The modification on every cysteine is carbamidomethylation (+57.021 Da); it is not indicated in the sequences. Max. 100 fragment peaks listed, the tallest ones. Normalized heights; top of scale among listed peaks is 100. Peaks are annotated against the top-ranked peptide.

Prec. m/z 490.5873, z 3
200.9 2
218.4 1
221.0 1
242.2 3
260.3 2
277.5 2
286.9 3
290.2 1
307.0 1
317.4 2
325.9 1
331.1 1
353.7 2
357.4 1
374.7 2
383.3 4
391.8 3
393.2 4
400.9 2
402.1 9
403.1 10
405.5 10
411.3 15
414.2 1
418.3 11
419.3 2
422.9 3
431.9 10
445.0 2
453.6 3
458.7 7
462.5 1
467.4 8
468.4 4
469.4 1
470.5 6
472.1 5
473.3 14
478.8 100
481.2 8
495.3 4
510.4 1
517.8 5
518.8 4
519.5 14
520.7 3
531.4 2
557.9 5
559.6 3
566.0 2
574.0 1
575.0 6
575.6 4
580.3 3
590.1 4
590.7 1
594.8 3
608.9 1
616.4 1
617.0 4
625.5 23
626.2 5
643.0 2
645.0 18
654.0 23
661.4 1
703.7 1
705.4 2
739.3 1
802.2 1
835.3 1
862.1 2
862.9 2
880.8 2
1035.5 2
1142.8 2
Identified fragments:
- 317.4: y3
- 418.3: y4
- 519.5: y5
- 575.0: y11++
- 625.5: y12++
- 654.0: y13++
- 383.3: b7++
- 645.0: y13-H2O++
- 431.9: b8-H2O++
- 467.4: b9-H2O++
- 402.1: y8-H2O++ or y8-NH3++
- 419.3: y4 iso1
- 520.7: y5 iso1
Peptide: YGTLKSDDATTVAK, firm
Modified residues: none; Explained intensity: 31%; Bonds covered: 7 of 13; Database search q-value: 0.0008; Measured neutral mass: 1468.740 Da; Stretches of unproven order: L4-D7, D8-A9, V12-K14

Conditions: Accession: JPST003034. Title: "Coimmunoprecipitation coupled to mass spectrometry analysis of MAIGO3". Species sampled: Arabidopsis thaliana. The proteins underwent trypsin digestion. Spectrometer: LTQ Orbitrap. The fragment scans are low resolution (about ±0.5 m/z).